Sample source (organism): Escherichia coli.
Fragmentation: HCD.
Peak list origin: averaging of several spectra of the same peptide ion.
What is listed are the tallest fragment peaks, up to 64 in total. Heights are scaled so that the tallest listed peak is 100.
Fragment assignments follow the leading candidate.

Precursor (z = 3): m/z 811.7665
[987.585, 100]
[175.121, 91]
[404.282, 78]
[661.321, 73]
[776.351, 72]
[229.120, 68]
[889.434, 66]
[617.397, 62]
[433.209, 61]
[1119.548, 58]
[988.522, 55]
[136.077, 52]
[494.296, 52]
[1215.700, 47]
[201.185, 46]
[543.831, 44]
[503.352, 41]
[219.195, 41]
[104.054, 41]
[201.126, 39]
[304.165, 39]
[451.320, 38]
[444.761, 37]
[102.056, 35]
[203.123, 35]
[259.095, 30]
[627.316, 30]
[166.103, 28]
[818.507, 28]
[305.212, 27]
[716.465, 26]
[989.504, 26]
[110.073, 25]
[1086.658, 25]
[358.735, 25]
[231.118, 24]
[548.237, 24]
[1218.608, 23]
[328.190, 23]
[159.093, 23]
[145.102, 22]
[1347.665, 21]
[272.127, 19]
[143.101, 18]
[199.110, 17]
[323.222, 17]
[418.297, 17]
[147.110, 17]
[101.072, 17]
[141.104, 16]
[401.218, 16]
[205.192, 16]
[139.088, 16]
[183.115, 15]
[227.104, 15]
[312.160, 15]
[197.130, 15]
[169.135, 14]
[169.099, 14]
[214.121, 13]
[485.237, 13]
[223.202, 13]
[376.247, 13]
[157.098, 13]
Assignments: 175.121 (y1 +R), 304.165 (y2 +E), 433.209 (y3 +E), 548.237 (y4 +D), 661.321 (y5 +I), 776.351 (y6 +D), 889.434 (y7 +L), 1119.548 (y9 +MV), 1218.608 (y10 +V), 1347.665 (y11 +E), 404.282 (b1 +[iTRAQ8plex]-V), 503.352 (b2 +V), 617.397 (b3 +N), 716.465 (b4 +V), 987.585 (b7 +GDV), 1086.658 (b8 +V), 1215.700 (b9 +E), 157.098 (internal-VG), 201.126 (internal-VE-CO), 203.123 (internal-VM-CO), 214.121 (internal-VN), 229.120 (internal-VE), 231.118 (internal-VM), 259.095 (internal-EE), 272.127 (internal-VGD), 328.190 (internal-VVE), 102.056 (E immonium), 104.054 (M immonium), 305.212 (whole tag)
Suggested sequence: [iTRAQ8plex]-VVNVGDVVEVMVLDIDEER
ID confidence: 0.99
Modifications: an iTRAQ 8-plex tag on the N-terminus
Molecular formula: C98[13C]7H177N26[15N]O36S
Matched intensity: 60%
Cleavages seen: 15 of 18
From protein: Small ribosomal subunit protein bS1 (rpsA, P0AG67)
Location: 321-339
Species: Escherichia coli